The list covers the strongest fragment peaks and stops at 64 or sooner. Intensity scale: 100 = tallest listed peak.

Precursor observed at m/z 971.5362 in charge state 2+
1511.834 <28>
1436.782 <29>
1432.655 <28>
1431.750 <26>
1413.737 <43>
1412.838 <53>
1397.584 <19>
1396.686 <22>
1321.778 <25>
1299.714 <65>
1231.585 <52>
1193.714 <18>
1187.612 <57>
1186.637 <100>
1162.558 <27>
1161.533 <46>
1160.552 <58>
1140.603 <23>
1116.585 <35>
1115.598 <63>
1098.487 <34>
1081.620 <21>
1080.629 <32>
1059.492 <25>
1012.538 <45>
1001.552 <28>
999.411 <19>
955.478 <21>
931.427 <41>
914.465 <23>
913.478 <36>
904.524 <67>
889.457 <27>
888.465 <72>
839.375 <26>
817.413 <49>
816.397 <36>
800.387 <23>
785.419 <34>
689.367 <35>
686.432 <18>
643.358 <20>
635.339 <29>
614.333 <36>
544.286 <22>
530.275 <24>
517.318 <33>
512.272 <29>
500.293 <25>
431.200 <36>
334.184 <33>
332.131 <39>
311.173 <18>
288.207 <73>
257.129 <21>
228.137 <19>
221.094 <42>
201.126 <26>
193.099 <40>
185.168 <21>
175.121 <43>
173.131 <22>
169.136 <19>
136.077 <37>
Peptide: EMAVVLLANLAQGDSLAAR
Match confidence: 0.98
Molecular formula: C83H144N24O27S; Calculated mass: 1941.0353 Da; Intensity explained: 32%; Bonds covered: 12 of 18; Protein match: AT-rich interactive domain-containing protein 1A (ARID1A, O14497); Position in protein: 2165-2183; Taxon: Homo sapiens; Precursor neutral mass: 1941.058 Da
Fragment assignments: [(175.121, "y1"), (257.129, "int AQG"), (332.131, "b3"), (431.200, "b4"), (500.293, "y5-NH3"), (517.318, "y5"), (530.275, "b5"), (614.333, "y6-H2O"), (643.358, "b6"), (689.367, "y7"), (800.387, "y8-NH3"), (817.413, "y8"), (888.465, "y9"), (1001.552, "y10"), (1115.598, "y11"), (1186.637, "y12"), (1299.714, "y13")]

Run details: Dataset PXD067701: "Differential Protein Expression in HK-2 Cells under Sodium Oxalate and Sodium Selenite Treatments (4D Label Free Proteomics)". This one is from Homo sapiens. Recorded for this sample: strain: HK-2; material: cells. The sample was digested using trypsin. Fragmentation was carried out by HCD, with Q Exactive as the instrument.